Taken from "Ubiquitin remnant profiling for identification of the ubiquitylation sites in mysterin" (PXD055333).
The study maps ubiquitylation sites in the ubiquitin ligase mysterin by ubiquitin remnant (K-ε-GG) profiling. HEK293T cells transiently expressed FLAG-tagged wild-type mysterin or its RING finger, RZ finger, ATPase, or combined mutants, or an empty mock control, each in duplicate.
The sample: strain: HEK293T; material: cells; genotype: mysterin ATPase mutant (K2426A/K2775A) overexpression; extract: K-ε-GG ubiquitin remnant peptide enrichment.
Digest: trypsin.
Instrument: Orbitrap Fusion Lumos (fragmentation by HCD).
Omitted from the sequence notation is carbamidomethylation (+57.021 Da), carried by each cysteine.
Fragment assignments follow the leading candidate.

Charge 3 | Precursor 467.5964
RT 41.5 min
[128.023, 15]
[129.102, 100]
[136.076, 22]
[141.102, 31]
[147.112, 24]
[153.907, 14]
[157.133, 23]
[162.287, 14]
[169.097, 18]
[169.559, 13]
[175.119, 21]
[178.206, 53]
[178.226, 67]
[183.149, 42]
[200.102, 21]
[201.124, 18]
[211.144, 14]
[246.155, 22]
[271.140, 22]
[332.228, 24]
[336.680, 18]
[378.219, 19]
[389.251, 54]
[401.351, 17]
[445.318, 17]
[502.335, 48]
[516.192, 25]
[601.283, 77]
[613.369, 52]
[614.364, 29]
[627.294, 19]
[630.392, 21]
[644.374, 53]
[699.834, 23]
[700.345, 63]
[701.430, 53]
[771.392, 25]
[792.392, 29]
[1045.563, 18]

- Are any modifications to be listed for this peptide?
  Yes - a diglycine remnant of ubiquitin on K10.

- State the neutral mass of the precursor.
  1399.767 Da = 3 × (m/z − 1.00728).

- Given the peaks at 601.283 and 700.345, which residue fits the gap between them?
  The match is valine (V): gap 99.062, residue mass 99.068.

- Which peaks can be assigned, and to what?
  y1 +K 147.112 | y2 +K(gg) 389.251 | y3 +L 502.335 | y4 +Q 630.392 | y5 +A 701.430 | b5 601.283 | b6 +V 700.345 | b7 +A 771.392 | y1-18 129.102 | y4-17 613.369

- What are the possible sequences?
  LKDDEVAQLK(gg)K
Probability: 0.99
Also possible: none found

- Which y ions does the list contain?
  y1, y2, y3, y4 and y5.